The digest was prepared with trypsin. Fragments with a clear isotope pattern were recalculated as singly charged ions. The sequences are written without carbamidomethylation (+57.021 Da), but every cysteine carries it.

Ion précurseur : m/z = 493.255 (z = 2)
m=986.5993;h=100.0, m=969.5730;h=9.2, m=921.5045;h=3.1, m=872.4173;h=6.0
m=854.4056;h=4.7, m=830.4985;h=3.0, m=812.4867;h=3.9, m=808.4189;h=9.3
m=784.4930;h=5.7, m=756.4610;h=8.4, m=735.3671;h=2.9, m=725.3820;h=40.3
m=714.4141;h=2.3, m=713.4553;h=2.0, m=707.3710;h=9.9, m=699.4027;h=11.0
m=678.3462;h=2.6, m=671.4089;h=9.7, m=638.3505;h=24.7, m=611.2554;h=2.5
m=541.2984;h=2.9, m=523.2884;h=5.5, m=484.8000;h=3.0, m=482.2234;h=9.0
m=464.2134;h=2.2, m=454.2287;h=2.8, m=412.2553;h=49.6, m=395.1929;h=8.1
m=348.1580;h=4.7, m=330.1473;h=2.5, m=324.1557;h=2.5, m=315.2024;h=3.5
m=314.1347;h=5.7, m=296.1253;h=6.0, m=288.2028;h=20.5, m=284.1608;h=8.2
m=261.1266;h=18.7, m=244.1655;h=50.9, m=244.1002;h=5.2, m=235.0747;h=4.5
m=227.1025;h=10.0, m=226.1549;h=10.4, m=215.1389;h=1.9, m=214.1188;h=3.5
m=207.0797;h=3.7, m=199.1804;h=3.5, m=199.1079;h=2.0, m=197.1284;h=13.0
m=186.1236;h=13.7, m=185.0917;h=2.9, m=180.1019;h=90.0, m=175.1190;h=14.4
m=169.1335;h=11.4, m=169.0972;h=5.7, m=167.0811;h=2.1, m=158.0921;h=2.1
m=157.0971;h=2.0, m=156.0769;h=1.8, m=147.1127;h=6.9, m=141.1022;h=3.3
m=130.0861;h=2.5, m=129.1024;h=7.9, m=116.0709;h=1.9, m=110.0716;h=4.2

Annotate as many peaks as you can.
147.1127,y1 +K
244.1655,y2 +P
315.2024,y3 +A
412.2553,y4 +P
541.2984,y5 +E
638.3505,y6 +P
725.3820,y7 +S
872.4173,y8 +M[+15.9949]
261.1266,b2 +LM[+15.9949]
348.1580,b3 +S
129.1024,y1-H2O
130.0861,y1-NH3
226.1549,y2-H2O
523.2884,y5-H2O
707.3710,y7-H2O
808.4189,y8-CH4SO
854.4056,y8-H2O
197.1284,b2-CH4SO
284.1608,b3-CH4SO
330.1473,b3-H2O
678.3462,b7-CH4SO
296.1253,internal SPE-H2O
314.1347,internal SPE
324.1557,internal PEP
395.1929,internal PEPA

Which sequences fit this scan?
LM[+15.9949]SPEPAPK
Reliability: 0.99

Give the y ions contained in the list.
y1, y2, y3, y4, y5, y6, y7 and y8.

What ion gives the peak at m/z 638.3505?
The peak at m/z 638.3505 is the ion y6, which here means the last 6 residues (PEPAPK), charge 1+.

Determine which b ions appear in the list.
b2 and b3.